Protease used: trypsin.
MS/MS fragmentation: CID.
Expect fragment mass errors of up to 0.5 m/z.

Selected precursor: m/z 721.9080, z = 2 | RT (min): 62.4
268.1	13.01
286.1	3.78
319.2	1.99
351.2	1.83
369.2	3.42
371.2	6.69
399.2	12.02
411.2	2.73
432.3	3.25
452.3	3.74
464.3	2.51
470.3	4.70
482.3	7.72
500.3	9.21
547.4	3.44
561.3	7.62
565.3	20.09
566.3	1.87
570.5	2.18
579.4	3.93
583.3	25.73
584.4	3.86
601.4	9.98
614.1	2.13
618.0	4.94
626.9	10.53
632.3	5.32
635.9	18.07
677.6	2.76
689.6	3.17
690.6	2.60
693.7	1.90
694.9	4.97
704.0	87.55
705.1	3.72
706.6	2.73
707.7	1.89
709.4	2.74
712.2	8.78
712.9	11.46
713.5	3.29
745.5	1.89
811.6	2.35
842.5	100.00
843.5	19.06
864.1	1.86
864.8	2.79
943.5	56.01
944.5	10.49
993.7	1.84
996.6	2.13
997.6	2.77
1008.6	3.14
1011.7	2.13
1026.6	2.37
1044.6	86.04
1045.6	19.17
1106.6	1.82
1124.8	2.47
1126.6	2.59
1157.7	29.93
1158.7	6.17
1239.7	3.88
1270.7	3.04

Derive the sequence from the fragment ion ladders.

For precursor m/z 721.9080 and charge 2+: neutral mass 1441.801 Da.

Here is the y series, read from the C-terminus and starting from water plus a proton (19.018):
y 319.2: +300.2 = tentatively H + Y, or N + W, order unknown
y 432.3: +113.1 = L/I
y 561.3: +129.0 = E
y 632.3: +71.0 = A
y 745.5: +113.2 = L/I
y 842.5: +97.0 = P
y 943.5: +101.0 = T
y 1044.6: +101.1 = T
y 1157.7: +113.1 = L/I
y 1270.7: +113.0 = L/I
Spacing between the final y ion and MH+: 172.1 = tentatively A + T, or D + G, order unknown

b series, reading in from the N-terminus, initial value a proton (1.007):
b 286.1: +285.1 = tentatively E + R, or V + W, order unknown
b 399.2: +113.1 = L/I
b 500.3: +101.1 = T
b 601.4: +101.1 = T
b 811.6: +210.2 = tentatively L/I + P, order unknown
b 1011.7: +200.1 = tentatively A + E, or C + P, or L/I + S, or T + V, order unknown
b 1124.8: +113.1 = L/I
b 1239.7: +114.9 = D
End of the b ladder to MH+ - H2O: 185.1 = tentatively A + N, or G + K/Q, order unknown

Result: <172.1>LLTTPLAELD<185.1>, incomplete where a mass is shown. I and L are not distinguished.

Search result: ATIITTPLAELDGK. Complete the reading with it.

The gap of 172.1 is AT, calculated 172.085.
The gap of 185.1 is GK, calculated 185.116.
Total: 1441.803 Da calculated, 1441.801 Da from the precursor.

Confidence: 99%
Annotation:
* 268.1 = b3-H2O
* 286.1 = b3
* 319.2 = y3
* 371.2 = a4
* 399.2 = b4
* 432.3 = y4
* 482.3 = b5-H2O
* 500.3 = b5
* 561.3 = y5
* 579.4 = y11^2+
* 583.3 = b6-H2O
* 584.4 = b6-H2O 13C
* 601.4 = b6
* 626.9 = y12-H2O^2+
* 632.3 = y6
* 635.9 = y12^2+
* 712.9 = prec-H2O^2+
* 745.5 = y7
* 811.6 = b8
* 842.5 = y8
* 843.5 = y8 13C
* 943.5 = y9
* 944.5 = y9 13C
* 1011.7 = b10
* 1026.6 = y10-H2O
* 1044.6 = y10
* 1045.6 = y10 13C
* 1106.6 = b11-H2O
* 1124.8 = b11
* 1157.7 = y11
* 1158.7 = y11 13C
* 1239.7 = b12
* 1270.7 = y12